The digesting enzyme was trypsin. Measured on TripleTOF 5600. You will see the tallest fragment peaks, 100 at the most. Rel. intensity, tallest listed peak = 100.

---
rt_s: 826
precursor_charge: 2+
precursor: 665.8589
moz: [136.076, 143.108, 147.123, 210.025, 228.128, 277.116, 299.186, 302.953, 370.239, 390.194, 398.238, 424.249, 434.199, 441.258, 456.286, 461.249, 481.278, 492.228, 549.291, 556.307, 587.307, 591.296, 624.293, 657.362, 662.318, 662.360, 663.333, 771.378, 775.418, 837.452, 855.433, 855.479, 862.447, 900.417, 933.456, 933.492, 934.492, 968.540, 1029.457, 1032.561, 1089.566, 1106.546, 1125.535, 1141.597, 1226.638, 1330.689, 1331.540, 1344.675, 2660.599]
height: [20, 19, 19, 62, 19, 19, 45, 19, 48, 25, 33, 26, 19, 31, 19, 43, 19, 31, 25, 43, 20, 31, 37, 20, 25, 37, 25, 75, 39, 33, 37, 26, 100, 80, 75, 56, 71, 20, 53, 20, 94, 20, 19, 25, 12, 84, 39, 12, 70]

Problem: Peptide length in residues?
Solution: Its length is 14 residues.

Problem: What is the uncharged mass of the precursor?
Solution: Take the m/z, subtract 1.00728, multiply what remains by 2, and you get 1329.703 Da.

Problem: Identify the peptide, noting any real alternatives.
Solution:
  AAVGVASLAVEGMR - 0.99

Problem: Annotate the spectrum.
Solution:
398.238  b5
492.228  y4
556.307  b7
591.296  y5
662.318  y6
775.418  y7
862.447  y8
933.492  y9
968.540  b11
1032.561  y10
1089.566  y11

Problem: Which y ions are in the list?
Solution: y4, y5, y6, y7, y8, y9, y10 and y11.

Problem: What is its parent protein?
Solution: RidA family protein (YA0595_04120, A0AAW4DUK2), residues 103 to 116; it is shared, with other genes numbering 2.